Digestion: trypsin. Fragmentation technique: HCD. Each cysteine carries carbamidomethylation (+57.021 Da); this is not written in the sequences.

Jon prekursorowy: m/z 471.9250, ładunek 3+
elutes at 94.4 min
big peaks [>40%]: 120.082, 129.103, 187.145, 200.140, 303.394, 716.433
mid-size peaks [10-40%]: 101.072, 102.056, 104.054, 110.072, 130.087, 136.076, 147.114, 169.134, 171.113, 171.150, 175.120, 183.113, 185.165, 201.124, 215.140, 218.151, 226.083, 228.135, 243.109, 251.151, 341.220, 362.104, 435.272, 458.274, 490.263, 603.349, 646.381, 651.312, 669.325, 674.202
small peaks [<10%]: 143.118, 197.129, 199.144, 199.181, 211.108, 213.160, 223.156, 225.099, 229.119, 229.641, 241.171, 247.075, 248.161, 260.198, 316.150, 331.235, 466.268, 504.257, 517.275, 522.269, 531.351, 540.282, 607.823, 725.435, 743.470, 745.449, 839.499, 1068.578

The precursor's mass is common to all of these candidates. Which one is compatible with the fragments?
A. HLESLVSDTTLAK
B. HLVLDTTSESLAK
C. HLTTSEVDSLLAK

HLTTSEVDSLLAK, labeled C.

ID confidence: near certain, 99%
Ions assigned:
147.114  y1 +K
218.151  y2 +A
331.235  y3 +L
531.351  y5 +SL
646.381  y6 +D
745.449  y7 +V
251.151  b2 +HL
540.282  b5 +TTS
669.325  b6 +E
129.103  y1-H2O
130.087  y1-NH3
200.140  y2-H2O
201.124  y2-NH3
522.269  b5-H2O
651.312  b6-H2O
223.156  a2
316.150  int(SEV)
102.056  E immonium
110.072  H immonium
Probable second peptide in the scan: NLLLTVDR, charge 2, m/z 472.28; its peaks: y1 175.120, b2 228.135, b3 341.220, y4 490.263, y5 603.349, y6 716.433